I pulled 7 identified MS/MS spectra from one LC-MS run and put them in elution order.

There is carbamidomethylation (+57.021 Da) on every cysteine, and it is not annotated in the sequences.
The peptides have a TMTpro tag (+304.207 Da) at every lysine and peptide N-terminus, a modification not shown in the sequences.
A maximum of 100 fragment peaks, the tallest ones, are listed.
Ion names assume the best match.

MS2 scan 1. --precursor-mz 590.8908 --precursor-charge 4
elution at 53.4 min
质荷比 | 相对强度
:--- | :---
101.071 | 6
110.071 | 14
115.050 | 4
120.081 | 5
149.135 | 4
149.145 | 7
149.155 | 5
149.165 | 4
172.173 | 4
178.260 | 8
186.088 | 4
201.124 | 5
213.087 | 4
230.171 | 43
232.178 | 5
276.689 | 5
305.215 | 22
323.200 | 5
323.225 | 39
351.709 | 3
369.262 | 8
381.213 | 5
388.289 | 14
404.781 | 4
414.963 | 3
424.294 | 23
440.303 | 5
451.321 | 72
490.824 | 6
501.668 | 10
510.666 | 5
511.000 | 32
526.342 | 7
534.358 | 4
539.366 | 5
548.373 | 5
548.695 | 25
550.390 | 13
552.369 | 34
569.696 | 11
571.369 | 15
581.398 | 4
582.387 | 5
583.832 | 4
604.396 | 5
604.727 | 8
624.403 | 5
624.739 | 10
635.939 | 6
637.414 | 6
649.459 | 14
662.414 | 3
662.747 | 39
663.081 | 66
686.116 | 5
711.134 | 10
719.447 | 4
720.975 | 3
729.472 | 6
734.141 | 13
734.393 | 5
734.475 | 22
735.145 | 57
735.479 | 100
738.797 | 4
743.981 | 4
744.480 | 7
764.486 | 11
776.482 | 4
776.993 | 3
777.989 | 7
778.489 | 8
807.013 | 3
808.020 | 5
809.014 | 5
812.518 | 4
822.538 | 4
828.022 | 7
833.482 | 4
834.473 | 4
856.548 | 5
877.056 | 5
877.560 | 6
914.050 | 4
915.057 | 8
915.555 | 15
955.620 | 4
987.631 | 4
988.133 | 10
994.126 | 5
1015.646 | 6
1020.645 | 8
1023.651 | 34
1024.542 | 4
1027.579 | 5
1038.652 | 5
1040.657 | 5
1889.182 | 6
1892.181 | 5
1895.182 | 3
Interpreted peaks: 305.215 [cleaved tag], 369.262 [b1++], 404.781 [b2++], 440.303 [b3++], 451.321 [y1], 490.824 [b4++], 526.342 [b5++], 550.390 [y2], 571.369 [b8+++], 604.396 [b9+++], 604.727 [b9+++ iso1], 637.414 [b10+++], 649.459 [y3], 764.486 [y4], 776.993 [y9++], 812.518 [y10++], 856.548 [b8++], 955.620 [b10++]
Possible peptides: {"KAATALKDVVK": "secure, 99%"}
Modifications: only the fixed ones; Chemical formula: C83[13C]28H194N18[15N]8O27; Error: +1.4 ppm; Backbone bonds with an ion: 9 of 10

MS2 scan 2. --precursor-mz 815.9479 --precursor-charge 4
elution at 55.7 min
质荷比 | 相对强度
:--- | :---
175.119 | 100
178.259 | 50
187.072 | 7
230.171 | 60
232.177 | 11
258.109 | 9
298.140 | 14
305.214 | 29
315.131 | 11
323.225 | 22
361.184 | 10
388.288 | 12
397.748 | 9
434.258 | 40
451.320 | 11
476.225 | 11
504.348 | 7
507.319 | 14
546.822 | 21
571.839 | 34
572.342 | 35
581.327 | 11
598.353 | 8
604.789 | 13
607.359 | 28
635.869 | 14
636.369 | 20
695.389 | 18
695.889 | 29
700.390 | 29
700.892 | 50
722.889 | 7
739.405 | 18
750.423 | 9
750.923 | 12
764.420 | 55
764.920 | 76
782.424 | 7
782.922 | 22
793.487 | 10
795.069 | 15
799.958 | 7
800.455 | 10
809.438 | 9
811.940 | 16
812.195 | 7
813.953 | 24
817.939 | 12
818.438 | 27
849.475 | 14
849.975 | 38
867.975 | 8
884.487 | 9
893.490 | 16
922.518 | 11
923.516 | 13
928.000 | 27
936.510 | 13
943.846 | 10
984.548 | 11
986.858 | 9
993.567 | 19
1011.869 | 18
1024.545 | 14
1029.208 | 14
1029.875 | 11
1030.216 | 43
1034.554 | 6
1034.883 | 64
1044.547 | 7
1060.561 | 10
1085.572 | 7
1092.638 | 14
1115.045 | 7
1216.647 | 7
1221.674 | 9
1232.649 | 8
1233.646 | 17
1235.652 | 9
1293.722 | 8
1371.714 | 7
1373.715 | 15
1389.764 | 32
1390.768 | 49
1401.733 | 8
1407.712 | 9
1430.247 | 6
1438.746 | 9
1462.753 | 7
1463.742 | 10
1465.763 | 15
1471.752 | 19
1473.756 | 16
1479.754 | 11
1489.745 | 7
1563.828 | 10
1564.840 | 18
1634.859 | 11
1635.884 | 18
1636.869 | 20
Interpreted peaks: 175.119 [y1], 258.109 [internal EAG], 298.140 [internal PAE], 305.214 [cleaved tag], 315.131 [internal GEQ], 361.184 [y3], 434.258 [b1], 507.319 [b3++], 546.822 [y7++], 571.839 [b4++], 572.342 [b4++ iso1], 581.327 [b2], 598.353 [b5-H2O++], 607.359 [b5++], 635.869 [b6++], 636.369 [b6++ iso1], 695.389 [y10++], 695.889 [y10++ iso1], 700.390 [b7++], 764.420 [b8++], 764.920 [b8++ iso1], 782.424 [y12++], 793.487 [y4], 813.953 [b9++], 817.939 [y13++], 849.475 [b10++], 928.000 [b12-NH3++], 936.510 [b12++], 993.567 [y6], 1092.638 [y7], 1221.674 [y8], 1389.764 [y10], 1390.768 [y10 iso1], 1563.828 [y12], 1564.840 [y12 iso1], 1634.859 [y13]
Possible peptides: {"EFKEAGEQVASSPAEVAEKADR": "secure, 99%"}
Modifications: only the fixed ones; Chemical formula: C123[13C]21H233N31[15N]6O47; Error: +3.6 ppm; Backbone bonds with an ion: 17 of 21

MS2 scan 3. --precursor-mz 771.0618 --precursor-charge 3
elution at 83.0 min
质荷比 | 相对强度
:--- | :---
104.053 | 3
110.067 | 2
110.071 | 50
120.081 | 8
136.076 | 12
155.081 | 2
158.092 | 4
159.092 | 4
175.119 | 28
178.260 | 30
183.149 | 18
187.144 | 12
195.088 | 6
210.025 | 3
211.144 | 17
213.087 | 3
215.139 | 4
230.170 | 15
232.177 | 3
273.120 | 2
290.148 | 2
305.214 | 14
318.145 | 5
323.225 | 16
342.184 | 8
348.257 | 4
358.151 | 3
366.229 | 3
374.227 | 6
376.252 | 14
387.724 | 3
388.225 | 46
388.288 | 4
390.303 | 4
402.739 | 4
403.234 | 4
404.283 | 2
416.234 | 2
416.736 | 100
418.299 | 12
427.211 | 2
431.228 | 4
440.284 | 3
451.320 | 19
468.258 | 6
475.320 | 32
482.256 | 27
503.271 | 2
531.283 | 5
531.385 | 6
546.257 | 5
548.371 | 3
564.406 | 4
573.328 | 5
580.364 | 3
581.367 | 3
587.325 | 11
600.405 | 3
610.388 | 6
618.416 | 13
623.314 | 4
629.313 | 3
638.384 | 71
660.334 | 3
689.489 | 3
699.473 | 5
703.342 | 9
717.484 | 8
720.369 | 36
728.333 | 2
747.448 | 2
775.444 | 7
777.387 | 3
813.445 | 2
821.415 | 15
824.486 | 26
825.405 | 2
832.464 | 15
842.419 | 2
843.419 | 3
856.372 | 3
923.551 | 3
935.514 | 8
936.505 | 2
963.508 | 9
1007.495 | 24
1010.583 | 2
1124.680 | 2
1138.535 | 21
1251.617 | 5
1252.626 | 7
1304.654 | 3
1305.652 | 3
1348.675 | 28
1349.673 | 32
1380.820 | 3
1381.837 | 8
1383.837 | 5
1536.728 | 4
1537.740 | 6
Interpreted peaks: 104.053 [imm(M)], 110.071 [imm(H)], 136.076 [imm(Y)], 155.081 [internal PG], 158.092 [y1-NH3], 159.092 [imm(W)], 175.119 [y1], 183.149 [internal PL-CO], 195.088 [internal HG], 211.144 [internal PL], 273.120 [y2-NH3], 290.148 [y2], 305.214 [cleaved tag], 318.145 [internal PGY], 342.184 [internal MPL], 348.257 [a1], 358.151 [internal YHG], 376.252 [b1], 388.225 [b4++], 403.234 [y3], 416.736 [b5++], 431.228 [internal PGYL], 475.320 [b2], 482.256 [b6++], 546.257 [internal PGYLD], 587.325 [b8++], 610.388 [a3], 623.314 [y5], 629.313 [internal PLMWT], 638.384 [b3], 703.342 [y6-NH3], 720.369 [y6], 747.448 [a4], 775.444 [b4], 821.415 [y7], 832.464 [b5], 935.514 [a6], 963.508 [b6], 1007.495 [y8], 1138.535 [y9], 1251.617 [y10], 1252.626 [y10 iso1], 1348.675 [y11], 1349.673 [y11 iso1], 1536.728 [y13], 1537.740 [y13 iso1]
Possible peptides: {"AVYHGMPLMWTPGYLDR": "secure, 99%"}
Modifications: only the fixed ones; Chemical formula: C101[13C]7H160N24[15N]2O26S2; Error: +0.9 ppm; Backbone bonds with an ion: 15 of 16
Probably co-isolated: LLSVPFEK, 2+, precursor 770.98. Ions: 451.320 [y1], 531.385 [b2], 580.364 [y2], 618.416 [b3], 717.484 [b4], 824.486 [y4], 923.551 [y5], 1010.583 [y6]

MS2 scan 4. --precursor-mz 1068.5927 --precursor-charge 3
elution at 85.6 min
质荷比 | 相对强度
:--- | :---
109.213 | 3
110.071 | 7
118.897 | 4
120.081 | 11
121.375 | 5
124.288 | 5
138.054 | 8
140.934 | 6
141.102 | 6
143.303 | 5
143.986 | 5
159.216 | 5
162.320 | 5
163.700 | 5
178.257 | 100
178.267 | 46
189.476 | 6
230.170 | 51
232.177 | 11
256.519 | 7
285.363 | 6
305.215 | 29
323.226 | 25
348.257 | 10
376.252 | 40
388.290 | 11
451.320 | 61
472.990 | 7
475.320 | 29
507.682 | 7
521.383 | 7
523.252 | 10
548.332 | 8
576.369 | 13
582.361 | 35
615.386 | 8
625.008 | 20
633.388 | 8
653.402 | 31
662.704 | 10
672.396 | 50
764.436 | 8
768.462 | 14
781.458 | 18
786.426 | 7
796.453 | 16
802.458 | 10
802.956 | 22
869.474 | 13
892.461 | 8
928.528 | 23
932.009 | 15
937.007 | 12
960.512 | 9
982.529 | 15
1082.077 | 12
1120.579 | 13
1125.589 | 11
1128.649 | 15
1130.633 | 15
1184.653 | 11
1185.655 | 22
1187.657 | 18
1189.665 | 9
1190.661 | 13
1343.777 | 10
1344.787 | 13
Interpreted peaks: 120.081 [imm(F)], 305.215 [cleaved tag], 348.257 [a1], 376.252 [b1], 451.320 [y1], 475.320 [b2], 576.369 [b3], 582.361 [y2], 615.386 [b4-H2O], 633.388 [b4], 653.402 [y3], 672.396 [b7++], 764.436 [y4-NH3], 768.462 [a5], 781.458 [y4], 796.453 [b5], 802.458 [b9++], 928.528 [y5], 1082.077 [b15++], 1128.649 [y7], 1343.777 [b7], 1344.787 [b7 iso1]
Possible peptides: {"AVTGYKDPYSGNTISLFQAMK": "secure, 99%"}
Modifications: only the fixed ones; Chemical formula: C127[13C]21H234N28[15N]6O41S; Error: +1.4 ppm; Backbone bonds with an ion: 14 of 20

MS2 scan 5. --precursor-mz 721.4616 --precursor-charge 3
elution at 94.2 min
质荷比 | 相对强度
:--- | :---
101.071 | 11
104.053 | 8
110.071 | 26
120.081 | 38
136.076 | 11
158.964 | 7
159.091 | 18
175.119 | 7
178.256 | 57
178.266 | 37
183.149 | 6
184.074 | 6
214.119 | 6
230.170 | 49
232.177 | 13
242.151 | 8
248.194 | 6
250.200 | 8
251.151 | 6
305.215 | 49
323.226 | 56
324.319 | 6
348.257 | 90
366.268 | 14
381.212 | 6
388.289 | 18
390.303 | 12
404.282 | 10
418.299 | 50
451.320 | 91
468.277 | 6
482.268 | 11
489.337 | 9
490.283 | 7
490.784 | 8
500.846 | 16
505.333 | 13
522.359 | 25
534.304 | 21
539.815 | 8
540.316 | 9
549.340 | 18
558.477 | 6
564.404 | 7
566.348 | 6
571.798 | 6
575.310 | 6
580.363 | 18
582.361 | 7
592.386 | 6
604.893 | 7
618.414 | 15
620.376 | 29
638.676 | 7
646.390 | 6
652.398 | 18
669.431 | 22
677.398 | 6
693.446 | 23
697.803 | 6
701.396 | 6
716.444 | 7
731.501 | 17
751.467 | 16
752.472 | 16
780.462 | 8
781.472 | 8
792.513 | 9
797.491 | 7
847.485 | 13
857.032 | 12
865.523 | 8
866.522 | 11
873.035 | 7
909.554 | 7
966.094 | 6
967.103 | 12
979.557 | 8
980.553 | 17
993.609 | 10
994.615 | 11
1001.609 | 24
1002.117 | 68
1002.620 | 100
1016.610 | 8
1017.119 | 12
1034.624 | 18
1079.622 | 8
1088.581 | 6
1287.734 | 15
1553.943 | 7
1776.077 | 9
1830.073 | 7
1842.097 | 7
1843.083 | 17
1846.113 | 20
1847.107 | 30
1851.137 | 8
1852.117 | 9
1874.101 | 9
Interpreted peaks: 101.071 [imm(Q)], 104.053 [imm(M)], 305.215 [cleaved tag], 390.303 [a1], 418.299 [b1], 451.320 [y1], 500.846 [b6++], 505.333 [b2], 580.363 [y2], 582.361 [y12+++], 604.893 [b8-NH3++], 618.414 [b3], 693.446 [y3], 716.444 [y9++], 731.501 [b4], 873.035 [y12++], 1016.610 [y6-H2O], 1034.624 [y6]
Possible peptides: {"LSLILRQPMILEK": "secure, 99%"}
Modifications: only the fixed ones; Chemical formula: C87[13C]14H178N20[15N]4O24S; Error: +5.2 ppm; Backbone bonds with an ion: 9 of 12

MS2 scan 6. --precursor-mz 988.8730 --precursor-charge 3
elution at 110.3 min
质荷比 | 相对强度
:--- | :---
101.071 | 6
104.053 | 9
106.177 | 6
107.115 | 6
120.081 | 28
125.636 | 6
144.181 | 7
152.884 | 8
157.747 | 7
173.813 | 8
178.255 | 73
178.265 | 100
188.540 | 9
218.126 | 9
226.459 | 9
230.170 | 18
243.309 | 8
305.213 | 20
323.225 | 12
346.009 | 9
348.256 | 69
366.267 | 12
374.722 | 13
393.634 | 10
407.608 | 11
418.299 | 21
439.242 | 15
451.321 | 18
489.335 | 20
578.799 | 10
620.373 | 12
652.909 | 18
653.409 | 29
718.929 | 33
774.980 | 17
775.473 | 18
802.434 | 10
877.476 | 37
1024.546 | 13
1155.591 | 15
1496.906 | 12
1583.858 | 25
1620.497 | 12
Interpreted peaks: 101.071 [imm(Q)], 104.053 [imm(M)], 120.081 [imm(F)], 305.213 [cleaved tag], 418.299 [b1], 489.335 [b2], 620.373 [b3], 877.476 [b5], 1024.546 [b6], 1155.591 [b7], 1583.858 [y12]
Possible peptides: {"LAMQEFMILPVGASSFKEAMR": "probable, 90%"}
Modifications: only the fixed ones; Chemical formula: C121[13C]14H220N28[15N]4O35S3; Error: +1.3 ppm; Backbone bonds with an ion: 7 of 20

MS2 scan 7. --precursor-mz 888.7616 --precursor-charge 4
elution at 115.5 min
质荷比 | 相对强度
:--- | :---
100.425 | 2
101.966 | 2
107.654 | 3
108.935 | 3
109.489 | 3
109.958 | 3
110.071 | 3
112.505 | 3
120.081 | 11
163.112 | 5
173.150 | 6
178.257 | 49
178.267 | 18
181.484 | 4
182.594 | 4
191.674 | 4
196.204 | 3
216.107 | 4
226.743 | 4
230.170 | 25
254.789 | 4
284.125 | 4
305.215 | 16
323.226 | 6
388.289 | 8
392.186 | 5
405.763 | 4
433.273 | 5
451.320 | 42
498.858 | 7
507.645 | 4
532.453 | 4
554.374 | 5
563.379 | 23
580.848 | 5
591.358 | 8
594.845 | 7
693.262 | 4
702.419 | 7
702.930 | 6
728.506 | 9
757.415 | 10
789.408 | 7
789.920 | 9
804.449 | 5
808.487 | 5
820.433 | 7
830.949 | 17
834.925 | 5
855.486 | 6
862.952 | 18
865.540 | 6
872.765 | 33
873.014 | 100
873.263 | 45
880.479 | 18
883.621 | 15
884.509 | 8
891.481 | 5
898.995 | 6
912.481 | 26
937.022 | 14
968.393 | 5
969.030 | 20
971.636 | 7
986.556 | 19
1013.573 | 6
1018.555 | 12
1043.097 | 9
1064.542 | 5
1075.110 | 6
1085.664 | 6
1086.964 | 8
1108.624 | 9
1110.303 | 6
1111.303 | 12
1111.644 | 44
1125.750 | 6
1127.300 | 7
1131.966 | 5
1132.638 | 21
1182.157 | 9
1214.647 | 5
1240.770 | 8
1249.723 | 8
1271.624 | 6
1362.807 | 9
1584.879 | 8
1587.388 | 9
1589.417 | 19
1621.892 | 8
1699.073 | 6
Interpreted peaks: 120.081 [imm(F)], 305.215 [cleaved tag], 433.273 [b2], 451.320 [y1], 498.858 [y3++], 554.374 [y4-H2O++], 563.379 [y4++], 591.358 [a3], 594.845 [b8++], 702.419 [y6++], 789.408 [b13++], 808.487 [y8++], 820.433 [b5], 862.952 [b14++], 872.765 [precursor-CH4SO++++], 873.014 [precursor-CH4SO++++ iso1], 873.263 [precursor-CH4SO++++ iso2], 883.621 [y2], 884.509 [precursor-NH3++++], 912.481 [b15++], 969.030 [b16++], 1018.555 [b17++], 1075.110 [b18++], 1125.750 [y4], 1240.770 [y5], 1587.388 [y23-NH3++]
Possible peptides: {"GAWSNVLRGM(ox)GGAFVLVLYDEIKK": "secure, 99%"}
Modifications: oxidation on M10; Chemical formula: C145[13C]21H266N34[15N]6O42S; Error: +0.5 ppm; Backbone bonds with an ion: 14 of 23

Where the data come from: The analysed material came from Mus musculus. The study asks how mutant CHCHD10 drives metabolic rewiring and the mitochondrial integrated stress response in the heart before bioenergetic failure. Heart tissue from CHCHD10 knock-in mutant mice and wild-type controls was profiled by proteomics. Recorded for this sample: material: heart. The sample was digested using trypsin. How were the spectra acquired? On Orbitrap Fusion Lumos, using HCD.